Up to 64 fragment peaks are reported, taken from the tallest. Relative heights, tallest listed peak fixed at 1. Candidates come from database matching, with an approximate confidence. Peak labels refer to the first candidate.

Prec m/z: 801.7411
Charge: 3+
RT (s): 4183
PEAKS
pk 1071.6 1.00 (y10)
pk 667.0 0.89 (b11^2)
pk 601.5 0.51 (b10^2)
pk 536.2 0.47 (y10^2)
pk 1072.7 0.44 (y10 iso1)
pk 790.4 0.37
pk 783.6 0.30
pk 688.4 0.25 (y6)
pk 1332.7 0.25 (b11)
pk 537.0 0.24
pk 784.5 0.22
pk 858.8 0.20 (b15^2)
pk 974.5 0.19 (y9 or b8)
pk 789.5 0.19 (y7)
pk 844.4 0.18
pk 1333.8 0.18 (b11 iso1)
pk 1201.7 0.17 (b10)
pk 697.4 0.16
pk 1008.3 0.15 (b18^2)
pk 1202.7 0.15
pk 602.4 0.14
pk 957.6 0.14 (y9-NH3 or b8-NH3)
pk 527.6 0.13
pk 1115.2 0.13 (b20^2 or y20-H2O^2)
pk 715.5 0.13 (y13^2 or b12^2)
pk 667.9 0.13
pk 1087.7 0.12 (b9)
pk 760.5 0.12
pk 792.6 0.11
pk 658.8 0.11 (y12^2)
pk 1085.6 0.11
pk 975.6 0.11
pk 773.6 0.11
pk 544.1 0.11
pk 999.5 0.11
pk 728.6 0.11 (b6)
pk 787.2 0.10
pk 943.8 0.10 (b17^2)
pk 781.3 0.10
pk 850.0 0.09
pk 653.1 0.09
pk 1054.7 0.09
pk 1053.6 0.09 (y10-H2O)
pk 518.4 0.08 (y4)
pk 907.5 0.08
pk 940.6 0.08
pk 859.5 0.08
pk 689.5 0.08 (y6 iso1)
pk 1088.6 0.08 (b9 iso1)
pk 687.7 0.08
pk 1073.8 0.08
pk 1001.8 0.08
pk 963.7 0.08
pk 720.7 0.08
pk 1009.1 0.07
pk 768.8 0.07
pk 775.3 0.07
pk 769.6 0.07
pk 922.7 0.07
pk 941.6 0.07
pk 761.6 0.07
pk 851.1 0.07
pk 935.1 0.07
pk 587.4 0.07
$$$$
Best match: RPDIVFMDINMPGQTGLETLR, 99%
PTMs: none
Formula: C104H171N29O32S2
Monoisotopic mass: 2402.2086 Da
Mass error: -3.0 ppm
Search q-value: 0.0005
Measured neutral mass: 2402.201 Da
Residues whose order the peaks leave open: R1-F6, M7-I9, P12-Q14, G16-L17, T19-R21

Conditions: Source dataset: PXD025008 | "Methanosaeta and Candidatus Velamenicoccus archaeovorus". Sample conditions: run type: fraction series; organism: Methanosaeta and Candidatus Velamenicoccus archaeovorus (enrichment culture); material: cells; medium: methanogenic medium with limonene as carbon source; fraction: gel slice 10. Peptides were produced with trypsin as the protease. Run on LTQ Orbitrap Velos, fragmented with CID. The fragment scans are low resolution (about ±0.5 m/z).